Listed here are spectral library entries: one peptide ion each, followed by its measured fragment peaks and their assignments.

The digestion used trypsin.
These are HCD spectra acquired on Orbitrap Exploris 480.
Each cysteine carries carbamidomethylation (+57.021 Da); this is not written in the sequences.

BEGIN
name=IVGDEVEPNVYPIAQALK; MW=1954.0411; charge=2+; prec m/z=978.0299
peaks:
(1742.90 50) = y16
(1571.81 49)
(1570.82 45)
(1443.77 34)
(1441.81 108) = y13
(1342.74 260) = y12
(1326.73 32)
(1325.74 47)
(1324.74 47)
(1311.64 22)
(1295.66 22)
(1240.60 20)
(1216.67 28)
(1213.70 999) = y11
(1197.65 31)
(1196.66 31) = y11-NH3
(1141.55 28)
(1126.55 34)
(1125.53 45)
(1116.66 47)
(1068.59 27)
(1053.54 22)
(1052.52 43) = b10
(1042.47 75)
(1027.49 32)
(1026.47 91)
(1002.60 49) = y9
(969.50 42)
(968.97 22)
(961.46 27)
(960.48 37)
(955.48 24)
(954.50 34)
(903.53 241) = y8
(884.45 19)
(856.48 22)
(742.36 148) = b7
(741.31 19)
(740.47 362) = y7
(724.35 36) = b7-H2O
(714.37 49) = a7
(697.34 27)
(643.29 99)
(629.28 114)
(625.28 28)
(615.30 21)
(613.32 96) = b6
(611.26 23)
(607.35 72) = y11^2
(595.31 22) = b6-H2O
(594.36 19) = int(PIAQAL)
(585.33 61) = a6
(568.29 38)
(530.31 69)
(530.23 69)
(514.25 148) = b5
(512.20 32)
(502.21 22)
(500.24 106)
(496.24 52) = b5-H2O
(486.25 58) = a5
(481.28 19) = int(PIAQA)
(474.23 34) = int(PNVY)
(472.24 40)
(459.29 26) = y4
(441.27 19)
(422.20 26)
(415.18 25)
(410.24 27) = int(PIAQ)
(401.17 177) = int(VGDE)
(386.21 22)
(385.21 66) = b4
(383.15 52)
(373.17 31)
(368.20 44)
(358.16 31) = int(EVE)
(355.16 19)
(344.15 32) = int(DEV)
(342.20 34)
(331.23 48) = y3
(311.17 35) = int(PNV)
(302.10 100) = int(GDE)
(287.13 22)
(272.12 35) = int(VGD)
(269.12 50)
(260.20 22) = y2
(230.11 70)
(229.12 63) = int(EV)
(213.16 116) = b2
(212.10 29) = int(PN)
(201.12 21) = int(EV-CO)
(186.09 33)
(185.16 133) = a2
(173.06 27) = int(GD)
(152.06 19)
(147.11 33) = y1
(134.97 32)
(134.86 45)
(129.10 24) = y1-H2O
(101.07 19) = Imm-Q
END
Confidence: 0.99

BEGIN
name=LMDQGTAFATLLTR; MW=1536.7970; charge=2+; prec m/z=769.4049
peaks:
(1352.72 70)
(1310.72 56)
(1308.66 57)
(1293.68 635) = y12
(1276.66 125) = y12-NH3
(1275.66 87) = y12-H2O
(1238.69 101)
(1237.68 59)
(1194.62 71)
(1178.65 244) = y11
(1163.61 72)
(1161.64 109)
(1126.61 353)
(1075.63 256)
(1074.63 172)
(1066.53 75)
(1050.59 999) = y10
(1032.58 119) = y10-H2O
(1016.57 56)
(1013.53 203)
(993.58 346) = y9
(979.48 67)
(968.47 55)
(962.54 444)
(961.54 397)
(960.54 143)
(932.49 56)
(892.52 612) = y8
(877.49 62)
(875.51 92) = y8-NH3
(874.51 82) = y8-H2O
(832.45 68)
(821.49 683) = y7
(819.41 99)
(809.44 72)
(803.47 91)
(760.92 112)
(760.40 167) = prec-H2O^2
(751.38 99)
(737.89 65)
(713.38 133)
(675.41 119)
(674.42 400) = y6
(655.86 160)
(638.34 58) = y12-H2O^2
(620.35 62)
(618.32 89)
(615.28 72)
(603.38 263) = y5
(580.83 121) = y11-H2O^2
(563.81 91)
(562.29 106)
(502.33 139) = y4
(463.23 188)
(462.23 114)
(434.24 100)
(413.24 110)
(389.25 132) = y3
(385.24 62)
(377.18 92) = int(GTAF)
(375.13 67) = int(MDQ)
(360.16 217) = b3
(358.16 77)
(345.21 63)
(341.15 68)
(310.17 79)
(301.11 68) = int(DQG)
(300.15 320)
(299.17 270)
(278.11 103)
(276.17 97) = y2
(250.12 130)
(245.13 304) = b2
(244.09 186) = int(DQ)
(243.13 71)
(231.10 79)
(230.11 310) = int(GTA)
(229.12 221)
(228.13 76)
(227.17 67) = int(LL)
(226.12 103)
(217.14 675) = a2
(215.14 119) = int(TL)
(201.12 122)
(199.18 78) = int(LL-CO)
(197.13 118) = int(TL-H2O)
(187.14 89) = int(TL-CO)
(185.13 170)
(175.12 164) = y1
(169.13 452)
(157.13 184)
(147.11 223)
(136.08 152)
(133.06 98)
(130.09 84)
(129.10 253)
(120.08 79) = Imm-F
(104.05 96) = Imm-M
(102.05 90)
(101.07 95) = Imm-Q
END
Confidence: 0.99